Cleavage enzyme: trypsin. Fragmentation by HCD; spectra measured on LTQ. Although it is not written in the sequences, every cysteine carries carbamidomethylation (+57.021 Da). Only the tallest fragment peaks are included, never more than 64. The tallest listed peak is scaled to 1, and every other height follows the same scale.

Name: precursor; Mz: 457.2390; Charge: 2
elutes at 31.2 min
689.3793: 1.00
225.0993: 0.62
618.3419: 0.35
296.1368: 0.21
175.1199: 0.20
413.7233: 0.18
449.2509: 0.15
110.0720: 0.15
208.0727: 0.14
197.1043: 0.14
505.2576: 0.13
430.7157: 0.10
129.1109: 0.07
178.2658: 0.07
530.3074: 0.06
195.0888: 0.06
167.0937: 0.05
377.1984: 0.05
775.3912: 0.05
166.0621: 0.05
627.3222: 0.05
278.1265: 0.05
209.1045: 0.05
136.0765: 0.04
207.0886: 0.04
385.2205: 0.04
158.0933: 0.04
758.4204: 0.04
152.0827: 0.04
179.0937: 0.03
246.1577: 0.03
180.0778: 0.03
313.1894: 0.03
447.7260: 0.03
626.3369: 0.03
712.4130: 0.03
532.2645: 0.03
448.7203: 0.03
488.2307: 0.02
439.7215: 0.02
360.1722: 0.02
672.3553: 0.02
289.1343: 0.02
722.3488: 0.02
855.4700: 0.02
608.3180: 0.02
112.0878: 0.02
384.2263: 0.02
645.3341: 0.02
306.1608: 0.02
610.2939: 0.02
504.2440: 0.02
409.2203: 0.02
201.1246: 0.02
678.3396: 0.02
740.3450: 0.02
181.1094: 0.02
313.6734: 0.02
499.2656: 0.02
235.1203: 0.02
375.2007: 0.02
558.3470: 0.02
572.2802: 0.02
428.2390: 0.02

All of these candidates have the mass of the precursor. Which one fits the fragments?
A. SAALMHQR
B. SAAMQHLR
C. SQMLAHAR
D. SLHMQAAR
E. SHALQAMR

Option E. Matches (b and y ions) = 2 for A, 2 for B, 3 for C, 4 for D and 11 for E.

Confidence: 0.99
Peak annotations: 689.3793 -> y6; 225.0993 -> b2; 618.3419 -> y5; 296.1368 -> b3; 175.1199 -> y1; 413.7233 -> y7^2; 110.0720 -> immonium H; 197.1043 -> a2; 505.2576 -> y4; 377.1984 -> y3; 278.1265 -> b3-H2O; 209.1045 -> int. HA; 207.0886 -> b2-H2O; 158.0933 -> y1-NH3; 313.1894 -> int. ALQ; 488.2307 -> y4-NH3; 360.1722 -> y3-NH3; 672.3553 -> y6-NH3; 289.1343 -> y2-NH3; 608.3180 -> b6; 112.0878 -> immonium R-NH3; 384.2263 -> int. ALQA; 306.1608 -> y2; 409.2203 -> b4; 181.1094 -> int. HA-CO
Further peaks fit a co-eluting peptide: RIDNQLR, 2+, precursor 457.76. Ions: 385.2205 -> b3; 499.2656 -> b4; 530.3074 -> y4; 627.3222 -> b5; 645.3341 -> y5; 758.4204 -> y6